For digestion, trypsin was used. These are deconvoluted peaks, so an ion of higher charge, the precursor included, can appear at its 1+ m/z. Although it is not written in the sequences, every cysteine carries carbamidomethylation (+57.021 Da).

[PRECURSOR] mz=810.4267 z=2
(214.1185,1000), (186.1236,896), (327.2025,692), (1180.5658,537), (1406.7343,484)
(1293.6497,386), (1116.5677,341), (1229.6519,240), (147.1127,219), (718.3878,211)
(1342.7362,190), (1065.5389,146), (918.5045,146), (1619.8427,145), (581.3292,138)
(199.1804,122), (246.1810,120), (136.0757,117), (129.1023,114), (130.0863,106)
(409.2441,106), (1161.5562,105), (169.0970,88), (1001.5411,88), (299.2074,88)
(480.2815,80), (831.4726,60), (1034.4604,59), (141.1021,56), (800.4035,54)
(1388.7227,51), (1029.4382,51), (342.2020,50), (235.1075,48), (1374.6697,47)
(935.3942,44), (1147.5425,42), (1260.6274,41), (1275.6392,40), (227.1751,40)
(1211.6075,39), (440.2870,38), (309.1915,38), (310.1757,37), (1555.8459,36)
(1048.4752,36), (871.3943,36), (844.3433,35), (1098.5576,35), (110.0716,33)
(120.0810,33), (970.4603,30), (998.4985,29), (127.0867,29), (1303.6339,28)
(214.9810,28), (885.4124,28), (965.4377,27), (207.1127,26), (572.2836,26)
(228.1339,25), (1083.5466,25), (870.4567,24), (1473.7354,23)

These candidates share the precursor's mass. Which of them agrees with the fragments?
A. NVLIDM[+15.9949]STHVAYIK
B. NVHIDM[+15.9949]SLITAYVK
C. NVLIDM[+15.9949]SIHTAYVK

(C)
The b and y ions that match come to 11 for A, 10 for B and 18 for C.

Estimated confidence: 99%
Fragment ions:
147.11: y1
246.18: y2
409.24: y3
480.28: y4
581.33: y5
718.39: y6
831.47: y7
918.50: y8
1065.54: y9
1180.57: y10
1293.65: y11
1406.73: y12
214.12: b2
327.20: b3
440.29: b4
1211.61: b11
1374.67: b12
1473.74: b13
129.10: y1-H2O
130.09: y1-NH3
1001.54: y9-CH4SO
1116.57: y10-CH4SO
1229.65: y11-CH4SO
1275.64: y11-H2O
1342.74: y12-CH4SO
1388.72: y12-H2O
309.19: b3-H2O
310.18: b3-NH3
186.12: a2
299.21: a3
1619.84: precursor
199.18: internal LI-CO
207.11: internal AY-CO
227.18: internal LI
235.11: internal AY
342.20: internal LID
110.07: H immonium
136.08: Y immonium